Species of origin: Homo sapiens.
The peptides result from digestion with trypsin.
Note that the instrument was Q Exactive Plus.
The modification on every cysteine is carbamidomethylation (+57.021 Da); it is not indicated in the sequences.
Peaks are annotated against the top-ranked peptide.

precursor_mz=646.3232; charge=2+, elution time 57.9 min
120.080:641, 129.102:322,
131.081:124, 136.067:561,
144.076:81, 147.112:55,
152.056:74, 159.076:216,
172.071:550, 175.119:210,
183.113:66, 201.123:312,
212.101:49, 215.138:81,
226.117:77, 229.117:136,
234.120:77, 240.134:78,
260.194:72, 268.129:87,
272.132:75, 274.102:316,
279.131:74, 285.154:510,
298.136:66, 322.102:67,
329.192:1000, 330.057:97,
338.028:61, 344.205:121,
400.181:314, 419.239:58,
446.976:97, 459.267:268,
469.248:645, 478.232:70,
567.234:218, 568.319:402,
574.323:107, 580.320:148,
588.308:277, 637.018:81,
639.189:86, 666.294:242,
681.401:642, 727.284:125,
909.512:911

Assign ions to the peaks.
[(175.119, "y1"), (329.192, "y3"), (666.294, "y6"), (172.071, "b2"), (285.154, "b3"), (400.181, "b4"), (469.248, "y5-H3PO4"), (568.319, "y6-H3PO4"), (681.401, "y7-H3PO4"), (909.512, "y9-H3PO4"), (268.129, "b3-NH3"), (144.076, "a2"), (201.123, "int. ID-CO"), (229.117, "int. ID")]

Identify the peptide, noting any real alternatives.
NGIDILVGT(ph)PGR, probability 0.99

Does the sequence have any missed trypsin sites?
None present.

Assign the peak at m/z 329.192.
The peak at m/z 329.192 comes from y3, that is, the last 3 residues (PGR), charge 1+.

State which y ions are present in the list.
y1, y3 and y6.